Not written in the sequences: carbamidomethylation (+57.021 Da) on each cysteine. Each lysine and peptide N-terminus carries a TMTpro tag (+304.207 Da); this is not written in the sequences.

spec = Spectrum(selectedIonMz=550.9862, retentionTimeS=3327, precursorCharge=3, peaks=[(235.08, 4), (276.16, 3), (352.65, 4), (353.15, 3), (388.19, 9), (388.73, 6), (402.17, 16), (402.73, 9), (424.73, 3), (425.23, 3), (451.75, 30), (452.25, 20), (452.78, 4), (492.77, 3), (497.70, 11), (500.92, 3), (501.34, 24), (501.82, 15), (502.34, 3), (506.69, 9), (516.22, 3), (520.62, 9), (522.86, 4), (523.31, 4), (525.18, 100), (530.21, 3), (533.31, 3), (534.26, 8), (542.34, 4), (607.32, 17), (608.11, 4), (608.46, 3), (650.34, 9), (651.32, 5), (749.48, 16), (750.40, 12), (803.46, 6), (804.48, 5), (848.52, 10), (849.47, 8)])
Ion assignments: 276.16 y5 2+, 650.34 y6 +V, 749.48 y7 +V, 848.52 y8 +V, 424.73 y8 2+, 522.86 y10 2+ +PV, 607.32 b3 +AAC, 803.46 b5 +PV, 451.75 b6 2+ +V, 501.34 b7 2+ +V, 533.31 y5-H2O, 534.26 y5-NH3
Best hit: AACPVVVVPHAAR (probable)
Modified residues: only the fixed ones
Formula: C67[13C]7H124N20[15N]2O18S
Intensity explained: 32%
Bond coverage: 5 of 12
Organism: Streptomyces formicae
Observed mass: 1649.937 Da

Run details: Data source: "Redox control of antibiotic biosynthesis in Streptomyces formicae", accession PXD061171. The sample material stems from Streptomyces formicae. Recorded for this sample: material: whole-cell biomass; medium: SFM agar; time: 5 days growth. The protease here was trypsin. These are CID spectra acquired on Orbitrap Eclipse. Fragment m/z values are accurate only to about 0.5.